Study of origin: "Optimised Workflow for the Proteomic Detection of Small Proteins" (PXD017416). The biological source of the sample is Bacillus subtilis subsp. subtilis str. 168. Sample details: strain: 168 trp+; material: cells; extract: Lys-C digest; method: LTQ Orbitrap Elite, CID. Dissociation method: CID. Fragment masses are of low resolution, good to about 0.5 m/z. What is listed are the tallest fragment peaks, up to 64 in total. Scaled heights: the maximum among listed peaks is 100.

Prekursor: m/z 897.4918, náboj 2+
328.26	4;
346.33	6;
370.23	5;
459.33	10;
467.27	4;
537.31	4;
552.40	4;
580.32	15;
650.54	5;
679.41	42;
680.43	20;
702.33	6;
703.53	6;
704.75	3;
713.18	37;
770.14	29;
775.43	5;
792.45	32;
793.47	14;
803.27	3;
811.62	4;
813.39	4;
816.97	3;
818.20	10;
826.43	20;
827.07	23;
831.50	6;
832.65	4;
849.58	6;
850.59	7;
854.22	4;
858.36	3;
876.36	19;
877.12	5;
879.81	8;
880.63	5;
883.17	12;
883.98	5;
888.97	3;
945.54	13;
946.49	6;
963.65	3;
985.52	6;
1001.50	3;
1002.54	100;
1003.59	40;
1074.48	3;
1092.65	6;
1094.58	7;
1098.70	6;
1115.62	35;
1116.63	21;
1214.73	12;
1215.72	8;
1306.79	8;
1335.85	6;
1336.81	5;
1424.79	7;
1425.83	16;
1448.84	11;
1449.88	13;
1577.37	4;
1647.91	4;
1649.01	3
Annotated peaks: 328.26 is y3-H2O; 346.33 is y3; 370.23 is b3; 459.33 is y4; 467.27 is b4; 552.40 is a5; 580.32 is b5; 679.41 is b6; 680.43 is b6 13C; 702.33 is y6; 713.18 is y13++; 770.14 is y14++; 775.43 is b7-NH3; 792.45 is b7; 793.47 is b7 13C; 813.39 is y7-H2O; 826.43 is y15++; 849.58 is b8; 945.54 is y8; 963.65 is b9; 985.52 is y9-NH3; 1002.54 is y9; 1003.59 is y9 13C; 1092.65 is b10; 1115.62 is y10; 1116.63 is y10 13C; 1214.73 is y11; 1215.72 is y11 13C; 1335.85 is b12; 1336.81 is b12 13C; 1424.79 is y13; 1448.84 is b13; 1647.91 is b15; 1649.01 is b15 13C
Top candidate: (+43.01)-VLNPIVIGNENEIQAK 90%
PTMs: carbamylation on the N-terminus
Molecular formula: C78H132N22O26
Mass error: +0.4 ppm
Bond coverage: 13 of 15
Source protein: Phosphate acetyltransferase (pta, P39646)
Position in protein: 41-56
Species: Bacillus subtilis
Residues the ladder does not order: N11-E12, Q14-A15